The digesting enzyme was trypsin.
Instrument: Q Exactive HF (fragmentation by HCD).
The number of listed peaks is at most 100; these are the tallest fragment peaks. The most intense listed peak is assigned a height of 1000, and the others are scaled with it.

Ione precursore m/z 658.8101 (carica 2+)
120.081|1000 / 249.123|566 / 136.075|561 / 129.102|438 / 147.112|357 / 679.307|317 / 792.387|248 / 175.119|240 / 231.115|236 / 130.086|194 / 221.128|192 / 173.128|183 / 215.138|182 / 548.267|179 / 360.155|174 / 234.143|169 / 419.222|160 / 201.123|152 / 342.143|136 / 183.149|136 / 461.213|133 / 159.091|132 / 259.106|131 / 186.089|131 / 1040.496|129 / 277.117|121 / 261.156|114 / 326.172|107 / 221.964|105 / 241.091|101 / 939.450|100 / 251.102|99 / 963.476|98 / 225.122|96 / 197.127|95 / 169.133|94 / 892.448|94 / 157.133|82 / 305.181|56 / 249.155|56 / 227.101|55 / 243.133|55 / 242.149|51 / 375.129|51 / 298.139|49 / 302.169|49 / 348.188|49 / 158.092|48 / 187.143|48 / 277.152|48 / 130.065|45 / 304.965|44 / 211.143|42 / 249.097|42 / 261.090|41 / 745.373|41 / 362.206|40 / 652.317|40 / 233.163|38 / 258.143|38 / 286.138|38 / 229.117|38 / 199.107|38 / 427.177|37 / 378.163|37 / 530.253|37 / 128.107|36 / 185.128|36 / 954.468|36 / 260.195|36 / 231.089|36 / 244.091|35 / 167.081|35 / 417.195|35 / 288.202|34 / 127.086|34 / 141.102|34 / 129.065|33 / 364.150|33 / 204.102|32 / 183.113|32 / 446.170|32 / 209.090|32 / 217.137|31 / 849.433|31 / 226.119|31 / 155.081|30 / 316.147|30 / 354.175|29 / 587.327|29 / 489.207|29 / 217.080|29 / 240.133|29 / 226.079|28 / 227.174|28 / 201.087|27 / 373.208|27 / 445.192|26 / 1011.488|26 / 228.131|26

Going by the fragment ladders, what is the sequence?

The precursor ion (m/z 658.8101, charge 2+) has a neutral mass of 1315.606 Da.

Start at 19.018 (water plus a proton) and follow the y series from the C-terminus:
y1 147.112: +128.094 = K
y2 234.143: +87.031 = S
y3 305.181: +71.038 = A
y4 419.222: +114.041 = N
y5 548.267: +129.045 = E
y6 679.307: +131.040 = M
y7 792.387: +113.080 = L/I
y8 939.450: +147.063 = F
y9 1040.496: +101.046 = T
How far from the last y ion to MH+? 276.12 = a gap that may be E + F (this step gives no order)

From the N-terminus, the b series, with one proton (1.007) as its origin:
b2 277.117: +276.110 = a gap that may be E + F (this step gives no order)
b3 378.163: +101.046 = T

These steps get as far as [276.110]TFLMENASK, leaving the gaps open. Leu and Ile weigh the same, so both are written L.

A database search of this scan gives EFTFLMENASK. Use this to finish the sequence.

276.110: EF, 276.111 by calculation
Whole peptide: calculated 1315.612 Da, measured 1315.606.

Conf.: 99%
Interpreted peaks:
| m/z | ion |
|---|---|
| 120.08 | imm(F) |
| 129.10 | y_1-H2O |
| 130.09 | y_1-NH3 |
| 147.11 | y_1 |
| 234.14 | y_2 |
| 249.12 | a_2 |
| 259.11 | b_2-H2O |
| 277.12 | b_2 |
| 305.18 | y_3 |
| 360.16 | b_3-H2O |
| 362.21 | internal-TFL |
| 375.13 | internal-MEN |
| 378.16 | b_3 |
| 419.22 | y_4 |
| 446.17 | internal-MENA |
| 530.25 | y_5-H2O |
| 548.27 | y_5 |
| 679.31 | y_6 |
| 792.39 | y_7 |
| 939.45 | y_8 |
| 1040.50 | y_9 |